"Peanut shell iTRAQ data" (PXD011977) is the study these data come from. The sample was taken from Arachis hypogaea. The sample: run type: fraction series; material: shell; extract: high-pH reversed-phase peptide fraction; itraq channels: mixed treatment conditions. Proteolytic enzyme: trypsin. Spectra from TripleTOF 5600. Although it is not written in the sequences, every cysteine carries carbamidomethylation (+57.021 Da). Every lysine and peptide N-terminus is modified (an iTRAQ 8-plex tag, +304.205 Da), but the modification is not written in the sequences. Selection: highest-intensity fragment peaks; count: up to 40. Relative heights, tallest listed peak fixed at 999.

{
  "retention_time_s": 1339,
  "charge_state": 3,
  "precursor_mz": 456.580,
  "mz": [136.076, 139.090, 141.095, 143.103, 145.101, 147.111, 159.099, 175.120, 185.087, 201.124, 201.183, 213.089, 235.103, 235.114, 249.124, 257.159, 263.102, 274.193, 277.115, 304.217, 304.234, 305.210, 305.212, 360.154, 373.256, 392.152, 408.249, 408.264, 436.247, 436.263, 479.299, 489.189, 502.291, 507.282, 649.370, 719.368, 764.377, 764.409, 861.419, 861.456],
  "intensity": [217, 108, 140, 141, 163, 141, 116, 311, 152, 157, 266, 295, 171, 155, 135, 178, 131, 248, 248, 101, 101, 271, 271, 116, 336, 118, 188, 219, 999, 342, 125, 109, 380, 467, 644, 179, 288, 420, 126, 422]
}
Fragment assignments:
175.12  y1
213.09  internal PD
249.12  internal FE-CO
257.16  y2-NH3
263.10  internal DF
274.19  y2
277.12  internal FE
305.21  cleaved tag
360.15  internal PDF
373.26  y3
392.15  internal DFE
408.26  a1
436.25  b1
479.30  a2
502.29  y4
507.28  b2
649.37  y5
719.37  b4
764.41  y6
861.46  y7
Best match: MAPDFEVVR (secure)
Modifications: only the fixed ones
Calculated mass: 1366.7222 Da
Explained intensity: 64%
Bond coverage: 8 of 8
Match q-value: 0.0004
Order taken from the database: none